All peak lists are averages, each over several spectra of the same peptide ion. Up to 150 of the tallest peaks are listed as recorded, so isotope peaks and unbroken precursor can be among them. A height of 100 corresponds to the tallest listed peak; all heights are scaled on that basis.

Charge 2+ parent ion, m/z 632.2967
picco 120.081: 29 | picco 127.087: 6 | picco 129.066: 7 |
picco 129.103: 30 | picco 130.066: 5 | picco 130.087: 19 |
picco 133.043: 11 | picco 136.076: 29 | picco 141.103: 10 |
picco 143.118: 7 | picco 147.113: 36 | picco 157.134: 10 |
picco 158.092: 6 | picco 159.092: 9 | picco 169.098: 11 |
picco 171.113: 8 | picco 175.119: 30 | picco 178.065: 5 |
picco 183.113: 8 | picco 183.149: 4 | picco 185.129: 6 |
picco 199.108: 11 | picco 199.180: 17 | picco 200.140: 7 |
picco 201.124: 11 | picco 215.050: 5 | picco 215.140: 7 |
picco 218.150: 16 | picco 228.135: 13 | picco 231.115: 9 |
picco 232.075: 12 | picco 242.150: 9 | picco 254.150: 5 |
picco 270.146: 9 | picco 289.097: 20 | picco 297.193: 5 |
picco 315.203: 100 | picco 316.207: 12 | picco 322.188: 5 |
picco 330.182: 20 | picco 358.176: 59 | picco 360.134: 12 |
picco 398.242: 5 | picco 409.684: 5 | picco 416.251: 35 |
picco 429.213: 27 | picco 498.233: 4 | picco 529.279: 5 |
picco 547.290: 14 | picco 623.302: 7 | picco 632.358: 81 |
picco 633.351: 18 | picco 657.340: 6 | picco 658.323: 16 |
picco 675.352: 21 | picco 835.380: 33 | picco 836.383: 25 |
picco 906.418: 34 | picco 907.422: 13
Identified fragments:
ion	m/z
y1 +K	147.11
y2 +A	218.15
y3 +P	315.20
y4 +T	416.25
y5 +M	547.29
y6 +Q	675.35
y7 +C(cam)	835.38
y8 +A	906.42
b3 +Q(pyro)FV	358.18
b4 +A	429.21
y1-H2O	129.10
y1-NH3	130.09
y2-H2O	200.14
y2-NH3	201.12
y3-H2O	297.19
y4-H2O	398.24
y5-H2O	529.28
y6-H2O	657.34
y6-NH3	658.32
y7-NH3++	409.68
a2	231.12
a3	330.18
internal-PA-CO	141.10
internal-VA-CO	143.12
internal-PA	169.10
internal-VA	171.11
internal-TP	199.11
internal-AC(cam)	232.08
internal-TPA	270.15
internal-C(cam)Q	289.10
internal-AC(cam)Q	360.13
immonium F	120.08
immonium C(cam)	133.04
y3 isotope	316.21
y7 isotope	836.38
y8 isotope	907.42
Top candidate: Q(pyro)FVAC(cam)QMTPAK [99%]
Molecular formula: C55H86N14O16S2; Intensity explained: 70%; Taxon: Escherichia coli; Stretches of unproven order: Q1-V3

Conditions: Sample source (organism): Escherichia coli. Ions fragmented via HCD.